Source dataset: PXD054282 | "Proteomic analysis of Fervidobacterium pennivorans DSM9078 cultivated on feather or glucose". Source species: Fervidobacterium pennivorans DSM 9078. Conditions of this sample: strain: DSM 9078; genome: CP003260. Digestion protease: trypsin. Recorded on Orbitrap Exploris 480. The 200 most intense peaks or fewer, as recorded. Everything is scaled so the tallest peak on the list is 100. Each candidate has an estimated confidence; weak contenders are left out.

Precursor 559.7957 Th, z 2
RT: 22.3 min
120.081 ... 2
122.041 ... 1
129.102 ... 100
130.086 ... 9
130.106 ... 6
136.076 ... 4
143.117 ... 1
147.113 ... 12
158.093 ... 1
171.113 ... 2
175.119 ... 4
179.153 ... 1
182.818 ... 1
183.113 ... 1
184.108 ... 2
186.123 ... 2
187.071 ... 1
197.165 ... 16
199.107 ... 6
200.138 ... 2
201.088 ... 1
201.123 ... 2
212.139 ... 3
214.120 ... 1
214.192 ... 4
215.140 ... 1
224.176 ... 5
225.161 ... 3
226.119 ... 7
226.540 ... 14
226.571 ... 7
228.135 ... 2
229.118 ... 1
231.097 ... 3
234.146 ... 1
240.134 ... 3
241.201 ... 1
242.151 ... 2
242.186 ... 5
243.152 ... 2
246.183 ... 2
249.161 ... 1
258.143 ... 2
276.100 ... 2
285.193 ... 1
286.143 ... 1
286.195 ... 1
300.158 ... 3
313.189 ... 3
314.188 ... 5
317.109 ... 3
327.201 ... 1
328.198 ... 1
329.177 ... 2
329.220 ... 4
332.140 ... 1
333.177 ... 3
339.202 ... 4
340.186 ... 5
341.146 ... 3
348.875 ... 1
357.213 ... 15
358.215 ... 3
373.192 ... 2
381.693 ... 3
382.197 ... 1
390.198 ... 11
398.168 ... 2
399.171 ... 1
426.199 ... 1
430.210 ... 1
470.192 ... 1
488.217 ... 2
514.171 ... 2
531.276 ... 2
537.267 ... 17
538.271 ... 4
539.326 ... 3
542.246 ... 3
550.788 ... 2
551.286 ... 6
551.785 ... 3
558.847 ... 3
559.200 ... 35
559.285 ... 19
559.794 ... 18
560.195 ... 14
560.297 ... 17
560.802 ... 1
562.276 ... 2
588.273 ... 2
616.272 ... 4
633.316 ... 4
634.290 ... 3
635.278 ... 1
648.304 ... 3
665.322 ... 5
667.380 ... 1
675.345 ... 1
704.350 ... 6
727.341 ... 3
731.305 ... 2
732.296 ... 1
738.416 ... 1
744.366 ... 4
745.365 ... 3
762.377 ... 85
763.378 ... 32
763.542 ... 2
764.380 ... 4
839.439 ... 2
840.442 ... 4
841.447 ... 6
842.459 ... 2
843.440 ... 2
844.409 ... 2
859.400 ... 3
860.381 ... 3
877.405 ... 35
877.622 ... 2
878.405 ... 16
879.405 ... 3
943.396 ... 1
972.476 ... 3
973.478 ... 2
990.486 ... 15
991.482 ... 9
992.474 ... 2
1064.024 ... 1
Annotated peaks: Imm-F at 120.081; y1-18 at 129.102; y1-17 at 130.086; y1-18 13C at 130.106; y1 at 147.113; internal GE at 187.071; internal ID-28 at 201.123; a2 at 214.192; b2-18 at 224.176; b2-17 at 225.161; internal PQ at 226.119; internal ID at 229.118; b2 at 242.186; y2-18 at 258.143; a3 at 329.220; y3 at 333.177; b3-18 at 339.202; b3-17 at 340.186; internal DPQ at 341.146; b3 at 357.213; b3 13C at 358.215; y7^2 at 381.693; y7^2 13C at 382.197; y4 at 390.198; internal PQFG at 430.210; internal DPQF at 488.217; y5 at 537.267; y5 13C at 538.271; parent-18^2 at 550.788; parent-17^2 at 551.286; parent-17^2 13C at 551.785; parent^2 at 559.794; parent^2 13C at 560.297; parent^2 13C2 at 560.802; internal PQFGGE at 616.272; y6-17 at 648.304; y6 at 665.322; y7-18 at 744.366; y7-18 13C at 745.365; y7 at 762.377; y7 13C at 763.378; y7 13C2 at 764.380; b8 at 843.440; y8-18 at 859.400; y8-17 at 860.381; y8 at 877.405; y8 13C at 878.405; y8 13C2 at 879.405; b9 at 972.476; b9 13C at 973.478; y9 at 990.486; y9 13C at 991.482
ID: KIDPQFGGEK, probability 0.99
Mods: none | Precursor mass error: +0.1 ppm | Explained intensity: 66% | Bonds covered: 9 of 9 | Protein: Glycosidase (Ferpe_0279, H9UA77) | Residues: 113-122 | Cleavage: one end was not made by the enzyme